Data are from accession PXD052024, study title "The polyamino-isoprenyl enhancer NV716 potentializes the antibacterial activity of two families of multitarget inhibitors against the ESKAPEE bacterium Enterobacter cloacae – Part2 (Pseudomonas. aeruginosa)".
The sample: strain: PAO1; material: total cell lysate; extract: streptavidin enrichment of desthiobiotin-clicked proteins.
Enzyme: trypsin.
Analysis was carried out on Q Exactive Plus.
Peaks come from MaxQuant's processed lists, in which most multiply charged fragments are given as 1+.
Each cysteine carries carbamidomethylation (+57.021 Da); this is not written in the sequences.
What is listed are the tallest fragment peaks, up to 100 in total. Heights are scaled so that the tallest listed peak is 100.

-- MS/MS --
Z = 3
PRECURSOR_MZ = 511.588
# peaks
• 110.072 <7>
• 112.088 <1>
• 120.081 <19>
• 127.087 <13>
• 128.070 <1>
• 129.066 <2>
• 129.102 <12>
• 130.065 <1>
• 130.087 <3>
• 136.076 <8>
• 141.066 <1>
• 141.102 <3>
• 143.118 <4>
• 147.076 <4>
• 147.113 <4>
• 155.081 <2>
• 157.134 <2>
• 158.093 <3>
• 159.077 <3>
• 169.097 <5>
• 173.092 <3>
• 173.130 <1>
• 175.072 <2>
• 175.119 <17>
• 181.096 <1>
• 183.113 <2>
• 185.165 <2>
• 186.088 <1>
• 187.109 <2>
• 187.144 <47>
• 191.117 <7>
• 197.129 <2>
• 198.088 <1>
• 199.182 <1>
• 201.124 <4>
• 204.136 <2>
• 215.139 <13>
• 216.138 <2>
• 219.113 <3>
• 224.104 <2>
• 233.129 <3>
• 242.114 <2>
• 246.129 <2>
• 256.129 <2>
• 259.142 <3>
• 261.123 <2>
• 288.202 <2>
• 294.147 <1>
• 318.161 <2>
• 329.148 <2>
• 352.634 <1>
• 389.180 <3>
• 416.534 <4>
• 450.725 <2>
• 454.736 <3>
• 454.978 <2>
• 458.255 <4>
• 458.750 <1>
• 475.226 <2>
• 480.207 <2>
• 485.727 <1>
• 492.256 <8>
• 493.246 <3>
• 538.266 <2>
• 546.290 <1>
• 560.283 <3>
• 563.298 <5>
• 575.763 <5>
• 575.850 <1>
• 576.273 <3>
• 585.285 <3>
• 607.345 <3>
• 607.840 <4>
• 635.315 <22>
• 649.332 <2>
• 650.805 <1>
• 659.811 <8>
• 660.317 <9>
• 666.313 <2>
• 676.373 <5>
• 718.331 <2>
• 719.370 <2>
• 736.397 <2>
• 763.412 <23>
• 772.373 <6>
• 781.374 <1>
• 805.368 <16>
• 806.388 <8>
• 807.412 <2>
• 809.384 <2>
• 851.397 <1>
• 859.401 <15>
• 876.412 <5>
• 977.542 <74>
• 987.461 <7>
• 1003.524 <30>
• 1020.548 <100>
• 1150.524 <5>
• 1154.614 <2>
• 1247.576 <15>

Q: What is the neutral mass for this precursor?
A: Taking the proton mass 1.00728 off the m/z and then multiplying by 3 gives 1531.742 Da.

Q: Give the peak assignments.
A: y1 +R = 175.119; y4 +AYE = 538.266; y5 +P = 635.315; y5++ = 318.161; y6 +H = 772.373; y7 +S = 859.401; y8 +Q = 987.461; y9 +Y = 1150.524; y9++ = 575.763; y10 +P = 1247.576; y10+++ = 416.534; y11++ +A = 659.811; b2 +TI = 215.139; b5 +APY = 546.290; y1-NH3 = 158.093; y4-NH3++ = 261.123; y8-NH3++ = 485.727; y11-H2O++ = 650.805; b2-H2O = 197.129; a2 = 187.144; int(PYQ) = 389.180; imm H = 110.072; imm R-NH3 = 112.088; imm Y = 136.076; y11++ isotope = 660.317

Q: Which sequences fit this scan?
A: TIAPYQSHPAYER
Estimated confidence: very high, 99%